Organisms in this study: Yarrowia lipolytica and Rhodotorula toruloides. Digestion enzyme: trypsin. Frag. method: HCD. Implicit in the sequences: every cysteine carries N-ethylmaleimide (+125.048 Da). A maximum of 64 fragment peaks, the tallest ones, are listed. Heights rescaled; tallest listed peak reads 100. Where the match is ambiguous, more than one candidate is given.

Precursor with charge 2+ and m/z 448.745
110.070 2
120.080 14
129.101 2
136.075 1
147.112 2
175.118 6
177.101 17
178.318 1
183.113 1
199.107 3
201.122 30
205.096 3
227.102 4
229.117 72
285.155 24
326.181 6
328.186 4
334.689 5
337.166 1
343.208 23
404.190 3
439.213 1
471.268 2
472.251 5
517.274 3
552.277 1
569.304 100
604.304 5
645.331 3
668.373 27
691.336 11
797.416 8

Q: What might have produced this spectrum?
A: VEVPEPAR, near certain, 99%

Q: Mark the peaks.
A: 175.12: y1, 343.21: y3, 472.25: y4, 569.30: y5, 285.16: y5++, 668.37: y6, 334.69: y6++, 797.42: y7, 229.12: b2, 328.19: b3, 326.18: y3-NH3, 552.28: y5-NH3, 201.12: a2, 199.11: internal PE-CO, 227.10: internal PE

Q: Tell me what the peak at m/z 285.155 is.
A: The peak at m/z 285.155 is y5++: the last 5 residues (PEPAR), charge 2+.

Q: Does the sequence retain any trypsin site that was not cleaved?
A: No missed sites.